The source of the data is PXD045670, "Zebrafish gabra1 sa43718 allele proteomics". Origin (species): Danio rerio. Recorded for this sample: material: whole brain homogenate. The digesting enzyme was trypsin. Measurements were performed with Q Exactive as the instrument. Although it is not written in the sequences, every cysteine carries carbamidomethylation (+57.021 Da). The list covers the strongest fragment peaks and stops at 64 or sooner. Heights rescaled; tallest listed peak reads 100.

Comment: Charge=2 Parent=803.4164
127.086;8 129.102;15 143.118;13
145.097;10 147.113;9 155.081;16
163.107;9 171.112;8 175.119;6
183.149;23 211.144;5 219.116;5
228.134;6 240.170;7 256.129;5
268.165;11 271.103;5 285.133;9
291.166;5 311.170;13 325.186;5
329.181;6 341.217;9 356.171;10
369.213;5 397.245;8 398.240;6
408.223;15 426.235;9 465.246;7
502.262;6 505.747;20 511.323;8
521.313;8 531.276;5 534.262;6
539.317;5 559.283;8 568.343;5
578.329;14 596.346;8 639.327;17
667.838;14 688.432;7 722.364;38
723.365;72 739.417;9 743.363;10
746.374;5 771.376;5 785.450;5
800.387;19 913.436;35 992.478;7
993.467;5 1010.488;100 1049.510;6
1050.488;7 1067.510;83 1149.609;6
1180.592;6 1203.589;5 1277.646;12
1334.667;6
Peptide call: GLTGPIGPP(+15.99)GPSGP(+15.99)NGAK
Confidence in the match: more likely than not
Neutral mass: 1604.818 Da
Assignments: 1010.49 [y11], 1067.51 [y12], 913.44 [y10], 183.15 [internal-PI-CO], 505.75 [y11^2+], 800.39 [y9], 639.33 [y14^2+], 155.08 [internal-GP], 408.22 [b5-H2O], 129.10 [y1-H2O], 667.84 [y15^2+], 578.33 [b7-H2O], 143.12 [a2], 311.17 [b4-H2O], 1277.65 [y14], 268.17 [internal-GPI], 743.36 [y8], 426.24 [b5], 147.11 [y1], 127.09 [internal-GP-CO], 171.11 [b2], 521.31 [b6-H2O], 559.28 [y6], 511.32 [a6], 1050.49 [y12-NH3], 992.48 [y11-H2O], 502.26 [y5], 1180.59 [y13], 534.26 [y12^2+], 1334.67 [y15], 398.24 [a5], 329.18 [b4], 993.47 [y11-NH3], 539.32 [b6], 211.14 [internal-PI], 325.19 [internal-GPIG], 256.13 [internal-TGP], 369.21 [internal-LTGP]